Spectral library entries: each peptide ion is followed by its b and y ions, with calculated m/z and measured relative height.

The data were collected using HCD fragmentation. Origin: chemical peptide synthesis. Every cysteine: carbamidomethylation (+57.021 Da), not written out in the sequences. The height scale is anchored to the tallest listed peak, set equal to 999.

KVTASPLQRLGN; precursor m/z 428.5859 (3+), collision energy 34
133.061	139	y1
190.082	53	y2
228.171	33	b2
244.147	12	b5++
292.674	24	b6++
294.167	3	y5++
303.166	27	y3
329.218	29	b3
399.235	105	y7++
400.255	111	b4
442.751	6	y8++
459.267	208	y4
478.270	9	y9++
487.287	740	b5
491.296	31	b9++
576.348	4	b11++
584.340	98	b6
587.326	999	y5
697.424	24	b7
700.410	241	y6
797.463	67	y7
825.483	4	b8
884.495	4	y8

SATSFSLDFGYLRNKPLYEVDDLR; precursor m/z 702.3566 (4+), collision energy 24
159.076	473	b2
175.119	31	y1
260.124	258	b3
288.203	730	y2
347.156	43	b4
403.230	33	y3
494.225	29	b5
518.257	34	y4
560.288	75	y9++
617.325	77	y5
617.664	52	y15+++
666.686	162	y16+++
681.357	42	y11++
694.341	93	b7
705.029	188	y17+++
742.723	298	y18+++
746.368	48	y6
771.734	999	y19+++
820.757	985	y20+++
844.426	64	b15++
849.767	821	y21+++
878.102	82	b23+++
883.450	970	y22+++
909.431	60	y7
925.992	119	y15++
999.526	135	y16++
1057.039	53	y17++
1119.568	62	y9

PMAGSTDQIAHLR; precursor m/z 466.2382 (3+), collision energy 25
175.119	78	y1
213.135	32	y3++
229.101	209	b2
248.653	61	y4++
288.203	70	y2
300.138	82	b3
305.195	44	y5++
369.224	56	y6++
425.262	189	y3
426.738	30	y7++
444.191	13	b5
477.262	47	y8++
496.299	502	y4
520.778	77	y9++
545.239	12	b6
549.289	277	y10++
555.256	14	b11++
584.807	999	y11++
609.383	189	y5
650.327	418	y12++
660.266	93	b7
737.442	74	y6
788.324	147	b8
852.469	36	y7
953.516	14	y8
1097.570	35	y10

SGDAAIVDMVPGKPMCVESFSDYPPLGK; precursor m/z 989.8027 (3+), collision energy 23
204.134	111	y2
260.088	66	b3
402.162	274	b5
414.271	52	y4
511.324	230	y5
515.246	296	b6
614.314	122	b7
674.387	122	y6
729.341	105	b8
860.382	108	b9
863.894	80	y15++
876.446	210	y8
959.450	243	b10
1004.979	999	y18++
1054.513	135	y19++
1110.547	74	y10
1120.033	143	y20++
1177.547	337	y21++
1227.081	351	y22++
1283.623	179	y23++
1319.142	63	y24++
1726.781	63	y15

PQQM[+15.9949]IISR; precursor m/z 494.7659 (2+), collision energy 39
175.119	999	y1
226.119	963	b2
262.151	363	y2
354.177	192	b3
375.235	280	y3
488.319	312	y4
635.354	93	y5
763.413	262	y6
891.472	228	y7

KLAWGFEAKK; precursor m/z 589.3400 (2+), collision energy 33
147.113	316	y1
242.186	116	b2
275.208	150	y2
313.223	106	b3
346.245	192	y3
433.232	27	y7++
468.751	30	y8++
475.287	77	y4
499.303	57	b4
525.293	46	y9++
556.324	27	b5
622.356	73	y5
679.377	374	y6
703.393	45	b6
832.435	121	b7
865.457	435	y7
903.472	158	b8
936.494	999	y8
1031.567	132	b9
1049.578	482	y9

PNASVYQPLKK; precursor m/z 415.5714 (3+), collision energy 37
147.113	295	y1
212.103	842	b2
243.176	125	y4++
275.208	759	y2
283.140	999	b3
370.172	579	b4
388.292	260	y3
388.737	9	y6++
469.241	240	b5
485.345	918	y4
632.304	44	b6
776.466	73	y6
875.535	13	y7
962.567	22	y8

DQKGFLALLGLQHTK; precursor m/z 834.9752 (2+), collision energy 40
147.113	577	y1
244.093	460	b2
248.160	358	y2
372.188	107	b3
385.219	999	y3
429.209	420	b4
513.278	276	y4
576.278	176	b5
626.362	155	y5
683.383	592	y6
689.362	108	b6
713.432	100	y13++
760.399	62	b7
796.468	415	y7
873.483	63	b8
909.552	283	y8
980.589	400	y9
1093.673	167	y10
1240.741	77	y11
1297.763	199	y12

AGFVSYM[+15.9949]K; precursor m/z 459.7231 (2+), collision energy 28
129.066	97	b2
147.113	55	y1
276.134	402	b3
294.148	172	y2
322.160	23	y5++
375.203	25	b4
395.694	77	y6++
424.205	10	y7++
457.212	140	y3
462.235	16	b5
544.244	999	y4
625.298	33	b6
643.312	621	y5
790.380	146	y6
847.402	211	y7

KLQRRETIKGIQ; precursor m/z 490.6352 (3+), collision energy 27
147.076	553	y1
260.160	26	y2
317.182	12	y3
341.727	14	b5++
406.248	43	b6++
513.314	18	b8++
577.362	110	b9++
605.873	186	b10++
614.860	14	y10++
659.409	11	y6
662.415	999	b11++

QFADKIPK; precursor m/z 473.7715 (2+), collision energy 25
147.113	125	y1
243.176	7	y4++
244.166	999	y2
276.134	115	b2
300.689	21	y5++
336.208	99	y6++
347.171	32	b3
357.250	89	y3
400.719	25	b7++
409.742	77	y7++
462.198	30	b4
485.345	180	y4
590.293	29	b5
600.372	120	y5
671.409	459	y6
703.377	132	b6
800.430	31	b7
818.477	84	y7